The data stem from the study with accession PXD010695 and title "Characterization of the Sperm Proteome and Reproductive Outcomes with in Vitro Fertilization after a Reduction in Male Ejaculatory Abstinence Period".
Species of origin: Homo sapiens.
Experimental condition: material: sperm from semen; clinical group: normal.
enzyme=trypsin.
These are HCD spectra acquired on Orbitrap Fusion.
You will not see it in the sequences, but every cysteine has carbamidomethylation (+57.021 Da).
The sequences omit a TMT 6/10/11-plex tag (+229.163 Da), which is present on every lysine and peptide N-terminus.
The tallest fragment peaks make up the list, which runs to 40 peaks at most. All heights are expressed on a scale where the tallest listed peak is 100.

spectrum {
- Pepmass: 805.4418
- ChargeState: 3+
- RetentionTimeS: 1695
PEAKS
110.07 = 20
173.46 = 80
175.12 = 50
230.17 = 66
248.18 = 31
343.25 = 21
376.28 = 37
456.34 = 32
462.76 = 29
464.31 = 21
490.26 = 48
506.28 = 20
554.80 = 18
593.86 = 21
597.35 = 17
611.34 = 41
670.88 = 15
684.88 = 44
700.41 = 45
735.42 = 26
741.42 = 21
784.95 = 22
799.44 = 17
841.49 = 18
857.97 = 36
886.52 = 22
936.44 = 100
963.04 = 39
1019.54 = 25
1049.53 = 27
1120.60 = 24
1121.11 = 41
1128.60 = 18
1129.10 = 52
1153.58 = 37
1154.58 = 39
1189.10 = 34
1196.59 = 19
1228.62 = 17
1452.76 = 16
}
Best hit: ELLDEKGPEVLQDSLDR, good, 95%
Elemental formula: C99[13C]8H178N24[15N]2O36
Monoisotopic mass: 2413.3106 Da
Explained intensity: 42%
Cleavages seen: 7 of 16
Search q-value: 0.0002
Neutral mass: 2413.304 Da
Peak annotations: 175.12 [y1+], 230.17 [intact tag], 490.26 [y4+], 593.86 [b6++], 700.41 [b4+], 735.42 [b9++], 784.95 [b10++], 799.44 [precursor-H2O+++], 841.49 [b11++], 857.97 [y13++], 963.04 [b13++], 1120.60 [b16++], 1121.11 [b16++ isotope], 1153.58 [y10-H2O+], 1154.58 [y10-NH3+], 1228.62 [y11+]